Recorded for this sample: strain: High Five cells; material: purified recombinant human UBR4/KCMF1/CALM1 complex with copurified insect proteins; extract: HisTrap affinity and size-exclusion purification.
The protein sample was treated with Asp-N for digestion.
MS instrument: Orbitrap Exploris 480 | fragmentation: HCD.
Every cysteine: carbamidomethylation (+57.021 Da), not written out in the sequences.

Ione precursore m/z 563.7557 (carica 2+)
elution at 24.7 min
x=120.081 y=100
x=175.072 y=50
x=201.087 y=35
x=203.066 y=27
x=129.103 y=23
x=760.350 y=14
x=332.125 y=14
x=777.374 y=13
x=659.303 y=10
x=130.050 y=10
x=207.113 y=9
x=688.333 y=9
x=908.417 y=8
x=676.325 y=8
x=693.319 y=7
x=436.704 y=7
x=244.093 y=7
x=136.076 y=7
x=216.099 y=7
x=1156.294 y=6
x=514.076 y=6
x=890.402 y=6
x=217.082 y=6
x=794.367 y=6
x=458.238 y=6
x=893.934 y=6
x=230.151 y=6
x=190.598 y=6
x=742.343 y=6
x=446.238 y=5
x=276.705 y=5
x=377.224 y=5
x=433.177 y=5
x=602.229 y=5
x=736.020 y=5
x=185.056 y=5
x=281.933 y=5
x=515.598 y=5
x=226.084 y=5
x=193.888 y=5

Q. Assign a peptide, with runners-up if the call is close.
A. DSFTKNTNEA
Confidence: confident

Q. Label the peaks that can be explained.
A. 676.325 = y6, 777.374 = y7, 203.066 = b2, 693.319 = b6, 794.367 = b7, 908.417 = b8, 201.087 = y2-H2O, 659.303 = y6-NH3, 760.350 = y7-NH3, 185.056 = b2-H2O, 332.125 = b3-H2O, 890.402 = b8-H2O, 175.072 = a2, 216.099 = internal-NT, 226.084 = internal-NE-H2O, 230.151 = internal-TK, 244.093 = internal-NE, 458.238 = internal-KNTN, 120.081 = imm. F